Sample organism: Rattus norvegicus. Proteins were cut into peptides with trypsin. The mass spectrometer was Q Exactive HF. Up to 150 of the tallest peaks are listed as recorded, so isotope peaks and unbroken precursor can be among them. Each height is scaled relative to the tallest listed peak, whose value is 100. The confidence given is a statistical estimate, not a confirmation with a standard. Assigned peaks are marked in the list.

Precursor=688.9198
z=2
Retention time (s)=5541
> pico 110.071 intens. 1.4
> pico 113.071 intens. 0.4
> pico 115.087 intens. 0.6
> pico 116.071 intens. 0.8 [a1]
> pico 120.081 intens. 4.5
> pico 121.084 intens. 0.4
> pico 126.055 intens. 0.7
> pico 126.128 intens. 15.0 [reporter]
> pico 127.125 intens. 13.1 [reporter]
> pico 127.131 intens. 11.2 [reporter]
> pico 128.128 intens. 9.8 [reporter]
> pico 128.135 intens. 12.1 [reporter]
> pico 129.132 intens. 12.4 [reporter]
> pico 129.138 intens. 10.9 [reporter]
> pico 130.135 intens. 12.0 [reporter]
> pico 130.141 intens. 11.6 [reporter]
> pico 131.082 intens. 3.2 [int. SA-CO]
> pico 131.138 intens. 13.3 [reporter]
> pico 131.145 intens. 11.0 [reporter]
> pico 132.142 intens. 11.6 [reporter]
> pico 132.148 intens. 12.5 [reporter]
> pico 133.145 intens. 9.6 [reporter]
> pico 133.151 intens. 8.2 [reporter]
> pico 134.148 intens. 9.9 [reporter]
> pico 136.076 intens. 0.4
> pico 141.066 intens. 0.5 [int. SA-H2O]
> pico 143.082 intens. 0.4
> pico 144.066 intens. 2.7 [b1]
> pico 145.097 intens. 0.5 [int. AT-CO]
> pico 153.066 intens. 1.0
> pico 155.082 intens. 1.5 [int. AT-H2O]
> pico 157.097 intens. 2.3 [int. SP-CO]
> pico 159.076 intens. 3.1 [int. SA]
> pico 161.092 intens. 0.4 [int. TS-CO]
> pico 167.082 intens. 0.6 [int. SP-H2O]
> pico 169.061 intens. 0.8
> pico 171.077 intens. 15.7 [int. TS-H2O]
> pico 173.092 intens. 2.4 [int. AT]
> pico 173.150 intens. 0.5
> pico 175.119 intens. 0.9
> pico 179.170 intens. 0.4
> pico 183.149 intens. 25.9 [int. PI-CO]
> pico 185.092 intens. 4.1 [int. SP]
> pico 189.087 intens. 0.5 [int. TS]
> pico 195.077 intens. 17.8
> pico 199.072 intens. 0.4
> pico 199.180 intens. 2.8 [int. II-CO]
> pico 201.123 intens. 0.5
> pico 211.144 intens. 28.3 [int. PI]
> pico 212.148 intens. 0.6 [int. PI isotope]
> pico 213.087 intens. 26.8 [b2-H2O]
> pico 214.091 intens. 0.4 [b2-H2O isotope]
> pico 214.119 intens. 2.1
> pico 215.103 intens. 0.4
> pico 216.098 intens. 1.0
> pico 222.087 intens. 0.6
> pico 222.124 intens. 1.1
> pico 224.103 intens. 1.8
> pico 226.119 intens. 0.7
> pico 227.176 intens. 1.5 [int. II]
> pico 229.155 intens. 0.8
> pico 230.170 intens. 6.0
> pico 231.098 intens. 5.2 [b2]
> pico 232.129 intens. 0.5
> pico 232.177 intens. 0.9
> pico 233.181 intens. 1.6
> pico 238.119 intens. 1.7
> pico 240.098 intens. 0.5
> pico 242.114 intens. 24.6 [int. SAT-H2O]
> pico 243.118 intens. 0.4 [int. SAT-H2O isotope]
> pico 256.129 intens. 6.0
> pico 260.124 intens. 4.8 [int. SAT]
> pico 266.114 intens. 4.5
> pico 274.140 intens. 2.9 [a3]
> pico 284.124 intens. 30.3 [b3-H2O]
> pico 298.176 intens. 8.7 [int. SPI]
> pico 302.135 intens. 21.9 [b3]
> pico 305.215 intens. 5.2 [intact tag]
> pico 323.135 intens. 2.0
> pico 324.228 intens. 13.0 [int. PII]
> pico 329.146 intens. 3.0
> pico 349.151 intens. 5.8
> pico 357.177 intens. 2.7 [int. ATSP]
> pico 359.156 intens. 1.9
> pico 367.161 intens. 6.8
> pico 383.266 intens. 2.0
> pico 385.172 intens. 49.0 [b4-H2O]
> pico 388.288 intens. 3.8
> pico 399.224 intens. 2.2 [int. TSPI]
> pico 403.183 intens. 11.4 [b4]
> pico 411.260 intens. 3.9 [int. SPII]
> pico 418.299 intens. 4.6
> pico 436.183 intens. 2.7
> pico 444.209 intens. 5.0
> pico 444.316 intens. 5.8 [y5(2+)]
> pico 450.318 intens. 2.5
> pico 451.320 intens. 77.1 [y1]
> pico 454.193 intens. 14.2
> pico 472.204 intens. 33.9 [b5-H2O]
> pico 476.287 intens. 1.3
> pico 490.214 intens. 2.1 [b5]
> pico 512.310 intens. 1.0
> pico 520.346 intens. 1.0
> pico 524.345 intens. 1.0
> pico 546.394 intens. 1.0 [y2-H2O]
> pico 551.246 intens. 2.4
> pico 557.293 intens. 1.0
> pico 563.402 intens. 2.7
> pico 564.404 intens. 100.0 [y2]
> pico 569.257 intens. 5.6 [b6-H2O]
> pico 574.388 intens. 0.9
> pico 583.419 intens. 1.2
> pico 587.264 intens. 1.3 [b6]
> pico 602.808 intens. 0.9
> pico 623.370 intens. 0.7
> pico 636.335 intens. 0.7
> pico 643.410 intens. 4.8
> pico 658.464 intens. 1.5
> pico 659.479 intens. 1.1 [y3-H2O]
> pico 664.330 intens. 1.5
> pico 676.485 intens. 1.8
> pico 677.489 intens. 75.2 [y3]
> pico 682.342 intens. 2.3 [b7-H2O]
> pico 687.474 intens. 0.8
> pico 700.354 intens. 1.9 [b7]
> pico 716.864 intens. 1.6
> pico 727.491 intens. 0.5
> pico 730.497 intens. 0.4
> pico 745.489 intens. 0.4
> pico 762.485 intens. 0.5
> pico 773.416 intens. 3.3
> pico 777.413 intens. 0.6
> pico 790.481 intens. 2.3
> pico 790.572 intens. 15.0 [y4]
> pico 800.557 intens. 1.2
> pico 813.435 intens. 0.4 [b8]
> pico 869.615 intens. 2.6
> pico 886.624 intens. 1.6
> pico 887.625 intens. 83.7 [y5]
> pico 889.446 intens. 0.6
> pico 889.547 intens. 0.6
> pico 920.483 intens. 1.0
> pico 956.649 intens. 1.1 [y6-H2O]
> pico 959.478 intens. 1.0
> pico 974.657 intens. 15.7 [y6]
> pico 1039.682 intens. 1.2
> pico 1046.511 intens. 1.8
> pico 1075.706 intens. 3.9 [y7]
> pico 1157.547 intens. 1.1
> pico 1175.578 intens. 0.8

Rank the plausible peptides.
[Acetyl]-TSATSPIILK[TMTpro]
Estimated confidence: 99%

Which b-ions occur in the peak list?
b1, b2, b3, b4, b5, b6, b7 and b8.